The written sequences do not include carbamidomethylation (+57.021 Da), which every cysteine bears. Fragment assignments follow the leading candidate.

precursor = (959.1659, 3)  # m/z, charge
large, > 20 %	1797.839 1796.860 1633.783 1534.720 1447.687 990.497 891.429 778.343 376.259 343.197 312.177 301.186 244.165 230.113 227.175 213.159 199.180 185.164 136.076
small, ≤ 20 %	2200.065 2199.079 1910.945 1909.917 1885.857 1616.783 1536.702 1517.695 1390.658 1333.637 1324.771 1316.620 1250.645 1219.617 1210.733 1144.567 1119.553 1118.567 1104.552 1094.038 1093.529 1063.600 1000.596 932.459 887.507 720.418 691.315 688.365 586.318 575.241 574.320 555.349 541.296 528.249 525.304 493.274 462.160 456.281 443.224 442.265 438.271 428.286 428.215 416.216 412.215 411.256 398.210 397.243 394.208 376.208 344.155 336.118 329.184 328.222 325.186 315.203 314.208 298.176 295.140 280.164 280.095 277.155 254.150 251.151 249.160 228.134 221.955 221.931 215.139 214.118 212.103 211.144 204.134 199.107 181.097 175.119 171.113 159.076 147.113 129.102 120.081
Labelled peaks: y1 = 175.119, y2 = 312.177, y4 = 528.249, y5 = 691.315, y6 = 778.343, y7 = 891.429, y8 = 990.497, y9 = 1118.567, y10 = 1219.617, y11 = 1333.637, y12 = 1390.658, y13 = 1447.687, y14 = 1534.720, y15 = 1633.783, y16 = 1796.860, y17 = 1909.917, b2 = 227.175, b3 = 328.222, b5 = 456.281, b6 = 555.349, y11-NH3 = 1316.620, y14-NH3 = 1517.695, y15-NH3 = 1616.783, b5-H2O = 438.271, a2 = 199.180, a5 = 428.286, internal-TGA-H2O = 212.103, internal-GAV = 228.134, internal-TGA = 230.113, internal-PTV-H2O = 280.164, internal-PTV = 298.176, internal-TVL = 314.208, internal-ITGA = 343.197, internal-NTQ = 344.155, internal-PTVL = 411.256, internal-VNPT = 412.215, internal-TQVI = 442.265, internal-NTQV = 443.224, internal-PTVLY = 574.320, imm. Y = 136.076
Interpretation: LITGAVNPTVLYVSGGNTQVISYSEHR (prob. 0.99)
Modifications: none
Share of listed intensity explained: 52%
Bonds covered: 20 of 26
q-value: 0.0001
Protein's organism: Mus musculus

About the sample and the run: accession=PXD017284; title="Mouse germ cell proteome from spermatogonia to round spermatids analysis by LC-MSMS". The analysed material came from Mus musculus. Proteomic profiling of mouse male germ cells isolated at nine sub-stages of spermatogenesis, from spermatogonia through meiosis to round spermatids. Each sample's peptides were split into five high-pH fractions and each fraction was analysed three times. Sample details: material: male germ cells; fraction: fraction 5. Digestion was done with trypsin. Fragmentation: HCD; instrument: Q Exactive HF.